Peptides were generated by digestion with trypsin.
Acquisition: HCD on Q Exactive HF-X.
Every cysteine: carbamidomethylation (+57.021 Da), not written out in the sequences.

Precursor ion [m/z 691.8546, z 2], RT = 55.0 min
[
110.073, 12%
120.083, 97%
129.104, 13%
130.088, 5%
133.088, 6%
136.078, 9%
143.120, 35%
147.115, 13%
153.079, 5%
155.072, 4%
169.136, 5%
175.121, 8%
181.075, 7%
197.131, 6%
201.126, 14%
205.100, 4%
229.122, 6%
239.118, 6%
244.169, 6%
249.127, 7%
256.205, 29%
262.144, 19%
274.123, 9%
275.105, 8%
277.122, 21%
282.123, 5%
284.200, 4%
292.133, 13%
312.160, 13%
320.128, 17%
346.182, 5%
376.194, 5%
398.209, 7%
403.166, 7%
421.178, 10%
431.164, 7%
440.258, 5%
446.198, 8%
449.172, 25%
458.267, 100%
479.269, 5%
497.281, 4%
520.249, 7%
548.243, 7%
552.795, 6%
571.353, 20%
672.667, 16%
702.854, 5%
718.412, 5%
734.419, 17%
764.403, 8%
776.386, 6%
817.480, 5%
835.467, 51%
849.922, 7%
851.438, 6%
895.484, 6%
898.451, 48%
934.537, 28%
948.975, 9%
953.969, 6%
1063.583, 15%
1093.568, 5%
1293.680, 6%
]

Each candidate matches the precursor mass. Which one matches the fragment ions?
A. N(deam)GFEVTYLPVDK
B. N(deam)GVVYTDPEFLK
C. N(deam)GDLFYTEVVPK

Answer: A
Ion types: b and y; matched: 11 for A, 1 for B and 5 for C.

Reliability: very strong, 98%
Fragment matches:
120.083	Imm-F
129.104	y1-H2O
130.088	y1-NH3
136.078	Imm-Y
147.115	y1
169.136	int. PV-CO
197.131	int. PV
201.126	int. VT
205.100	int. GF
229.122	int. EV
249.127	int. FE-CO
262.144	y2
277.122	int. FE
292.133	a3
312.160	int. PVD
320.128	b3
376.194	int. FEV
421.178	a4
431.164	b4-H2O
440.258	y4-H2O
449.172	b4
458.267	y4
520.249	a5
548.243	b5
571.353	y5
734.419	y6
835.467	y7
934.537	y8
1063.583	y9